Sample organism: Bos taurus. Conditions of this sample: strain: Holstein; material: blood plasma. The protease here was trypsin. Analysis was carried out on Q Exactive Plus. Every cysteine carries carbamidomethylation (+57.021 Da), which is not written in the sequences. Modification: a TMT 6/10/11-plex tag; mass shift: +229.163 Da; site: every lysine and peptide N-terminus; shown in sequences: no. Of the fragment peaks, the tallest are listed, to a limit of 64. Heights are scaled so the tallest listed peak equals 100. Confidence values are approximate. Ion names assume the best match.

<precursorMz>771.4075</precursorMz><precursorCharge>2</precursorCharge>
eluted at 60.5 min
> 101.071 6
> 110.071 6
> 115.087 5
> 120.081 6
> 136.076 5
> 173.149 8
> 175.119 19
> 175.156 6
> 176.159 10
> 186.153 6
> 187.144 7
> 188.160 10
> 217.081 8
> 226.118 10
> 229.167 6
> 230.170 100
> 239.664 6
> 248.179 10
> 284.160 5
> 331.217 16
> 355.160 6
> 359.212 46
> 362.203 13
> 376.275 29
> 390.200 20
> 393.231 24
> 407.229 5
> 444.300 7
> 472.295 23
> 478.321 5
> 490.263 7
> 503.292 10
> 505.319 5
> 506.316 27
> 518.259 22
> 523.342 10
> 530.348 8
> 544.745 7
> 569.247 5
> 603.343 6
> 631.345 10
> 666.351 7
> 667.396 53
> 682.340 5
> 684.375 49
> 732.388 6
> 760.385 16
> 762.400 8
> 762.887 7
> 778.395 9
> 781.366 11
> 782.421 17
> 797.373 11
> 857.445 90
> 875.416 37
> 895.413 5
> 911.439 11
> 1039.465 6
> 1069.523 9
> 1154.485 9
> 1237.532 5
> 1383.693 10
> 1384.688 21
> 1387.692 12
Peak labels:
376.275  y1 +K
523.342  y2 +F
667.396  y4 +GS
782.421  y5 +N[+0.9840]
390.200  b1 +C
518.259  b2 +Q
631.345  b3 +L
760.385  b4 +E
875.416  b5 +N[+0.9840]
506.316  y2-NH3
362.203  a1
490.263  a2
603.343  a3
732.388  a4
762.400  parent-H2O++
762.887  parent-NH3++
101.071  imm. Q
120.081  imm. F
230.170  tag ion
Sequence: CQLEN[+0.9840]GSFK
How sure: confident
Calculated monoisotopic mass: 1540.7961 Da; Explained intensity: 42%; Backbone bonds with an ion: 7 of 8; Protein match: Complement component 5 (C5, A0A0F6QMJ3); Location: 1111-1119; Order not fixed by the main ion series: G6-S7